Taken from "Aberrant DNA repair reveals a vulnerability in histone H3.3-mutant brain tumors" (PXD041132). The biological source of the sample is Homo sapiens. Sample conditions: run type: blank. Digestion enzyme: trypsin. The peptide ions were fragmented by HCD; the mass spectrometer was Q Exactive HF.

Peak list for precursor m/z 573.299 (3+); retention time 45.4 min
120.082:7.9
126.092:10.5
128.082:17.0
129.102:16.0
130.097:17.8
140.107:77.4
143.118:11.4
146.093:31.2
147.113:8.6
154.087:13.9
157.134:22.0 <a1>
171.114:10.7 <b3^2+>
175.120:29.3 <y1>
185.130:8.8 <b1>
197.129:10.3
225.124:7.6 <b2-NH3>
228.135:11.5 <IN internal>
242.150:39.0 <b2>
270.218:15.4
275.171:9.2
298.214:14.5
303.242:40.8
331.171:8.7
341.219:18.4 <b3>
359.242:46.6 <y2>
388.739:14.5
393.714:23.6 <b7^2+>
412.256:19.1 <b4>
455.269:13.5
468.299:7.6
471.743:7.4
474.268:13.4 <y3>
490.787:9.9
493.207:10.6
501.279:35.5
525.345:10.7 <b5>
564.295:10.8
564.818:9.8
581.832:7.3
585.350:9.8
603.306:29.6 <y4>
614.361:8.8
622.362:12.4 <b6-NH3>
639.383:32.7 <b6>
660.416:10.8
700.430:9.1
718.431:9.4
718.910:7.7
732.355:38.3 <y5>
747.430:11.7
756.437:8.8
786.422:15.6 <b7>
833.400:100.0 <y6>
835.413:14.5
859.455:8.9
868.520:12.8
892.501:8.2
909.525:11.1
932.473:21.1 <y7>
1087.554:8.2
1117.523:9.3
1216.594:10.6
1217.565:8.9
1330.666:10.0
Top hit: [Propionyl]-KGVAINM[Oxidation]VTEEDK[Propionyl]R (confidence 0.55); or K[Propionyl]GVAINM[Oxidation]VTEEDK[Propionyl]R (confidence 0.35)
Same sequence; the site is what is uncertain.
Protein: Eukaryotic initiation factor 4A-I (EIF4A1, P60842) | Neutral mass: 1716.875 Da